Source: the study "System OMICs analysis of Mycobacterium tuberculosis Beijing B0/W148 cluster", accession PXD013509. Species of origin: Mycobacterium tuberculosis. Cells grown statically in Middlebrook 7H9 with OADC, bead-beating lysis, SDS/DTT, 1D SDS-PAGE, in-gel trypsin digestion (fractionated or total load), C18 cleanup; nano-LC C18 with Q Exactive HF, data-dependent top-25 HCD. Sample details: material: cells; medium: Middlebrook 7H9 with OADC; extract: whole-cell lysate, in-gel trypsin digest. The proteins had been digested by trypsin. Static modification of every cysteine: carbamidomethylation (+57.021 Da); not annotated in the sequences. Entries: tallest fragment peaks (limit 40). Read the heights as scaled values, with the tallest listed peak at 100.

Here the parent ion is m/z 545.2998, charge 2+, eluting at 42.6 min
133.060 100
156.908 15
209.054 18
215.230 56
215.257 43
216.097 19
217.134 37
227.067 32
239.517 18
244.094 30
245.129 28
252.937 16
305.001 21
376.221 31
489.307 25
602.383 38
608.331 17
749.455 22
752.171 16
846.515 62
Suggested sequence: DQPFLLGATK
Estimated confidence: 99%
Competing matches: none
Modifications: none
Formula: C50H80N12O15
Precursor mass error: -1.4 ppm
Intensity explained: 50%
Bonds covered: 5 of 9
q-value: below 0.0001
Protein match: Putative isocitrate lyase subunit A (aceAa, O07718)
Protein's organism: Mycobacterium tuberculosis
Ion assignments: {"y4": 376.221, "y5": 489.307, "y6": 602.383, "y7": 749.455, "y8": 846.515, "b2": 244.094, "b2-NH3": 227.067, "a2": 216.097, "internal-PF-CO": 217.134, "internal-PF": 245.129}